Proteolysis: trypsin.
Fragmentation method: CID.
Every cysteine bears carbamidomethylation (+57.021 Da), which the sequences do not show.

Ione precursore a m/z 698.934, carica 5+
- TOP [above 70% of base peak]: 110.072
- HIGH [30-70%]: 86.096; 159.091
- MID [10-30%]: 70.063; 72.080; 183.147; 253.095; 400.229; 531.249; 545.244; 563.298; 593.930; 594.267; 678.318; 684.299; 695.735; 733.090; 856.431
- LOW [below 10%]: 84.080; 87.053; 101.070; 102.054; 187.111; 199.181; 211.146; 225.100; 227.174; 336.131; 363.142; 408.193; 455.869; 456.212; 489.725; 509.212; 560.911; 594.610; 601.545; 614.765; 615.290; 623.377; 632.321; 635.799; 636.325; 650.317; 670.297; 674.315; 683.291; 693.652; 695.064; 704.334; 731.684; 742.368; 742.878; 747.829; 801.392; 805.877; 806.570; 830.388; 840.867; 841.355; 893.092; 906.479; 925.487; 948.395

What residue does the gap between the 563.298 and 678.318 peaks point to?
That is a gap of 115.020, so it matches aspartate (D) (residue mass 115.027).

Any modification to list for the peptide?
No reportable modification.

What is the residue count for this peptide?
It contains 30 residues.

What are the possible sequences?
{"HDQGALWGSHPILALDVWEHSYYHDYGPAR": "near certain, 99%"}

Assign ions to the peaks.
70.063 is imm P, 72.080 is imm V, 86.096 is imm L/I, 101.070 is imm Q, 102.054 is imm E, 110.072 is imm H, 159.091 is imm W, 183.147 is internal PI-CO, 199.181 is internal IL-CO, 211.146 is internal PI, 225.100 is a2, 227.174 is internal IL, 253.095 is b2, 363.142 is b3-H2O, 400.229 is y4, 408.193 is y7++, 455.869 is y11+++, 489.725 is y8++, 509.212 is b5, 545.244 is b10++, 560.911 is y13+++, 563.298 is y5, 593.930 is y14+++, 594.267 is y14+++ isotope, 614.765 is y10++, 623.377 is internal PILALD, 650.317 is b12++, 678.318 is y6, 683.291 is y11++, 693.652 is y17+++, 742.368 is b14++, 747.829 is y12++, 801.392 is y20+++, 840.867 is y13++, 856.431 is b16++

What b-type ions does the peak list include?
b2, b5, b10, b12, b14 and b16.